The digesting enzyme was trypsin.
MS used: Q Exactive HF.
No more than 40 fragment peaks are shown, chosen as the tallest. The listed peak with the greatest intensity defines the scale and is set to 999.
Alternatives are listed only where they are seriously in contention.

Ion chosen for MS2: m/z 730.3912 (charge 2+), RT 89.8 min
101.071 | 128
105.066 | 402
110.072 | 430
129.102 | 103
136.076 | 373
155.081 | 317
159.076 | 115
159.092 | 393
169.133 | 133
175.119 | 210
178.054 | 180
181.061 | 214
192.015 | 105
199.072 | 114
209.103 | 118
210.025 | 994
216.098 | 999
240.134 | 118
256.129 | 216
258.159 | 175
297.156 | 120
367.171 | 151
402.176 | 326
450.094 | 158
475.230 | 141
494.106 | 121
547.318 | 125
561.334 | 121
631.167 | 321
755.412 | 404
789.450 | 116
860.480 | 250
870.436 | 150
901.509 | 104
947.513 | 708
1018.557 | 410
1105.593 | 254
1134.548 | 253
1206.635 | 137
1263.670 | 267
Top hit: VPGTSASAT[+27.9949]LTGLTR
How sure: 85%
Modifications: formylation on T9
Molecular formula: C61H106N18O23
Precursor mass error: +0.0 ppm
Cleavages seen: 9 of 14
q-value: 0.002
Neutral mass: 1458.768 Da
Labelled peaks: 169.133 a2; 175.119 y1; 256.129 int PGT; 258.159 y2-H2O; 547.318 y5; 789.450 y7; 860.480 y8; 947.513 y9; 1018.557 y10; 1105.593 y11; 1206.635 y12; 1263.670 y13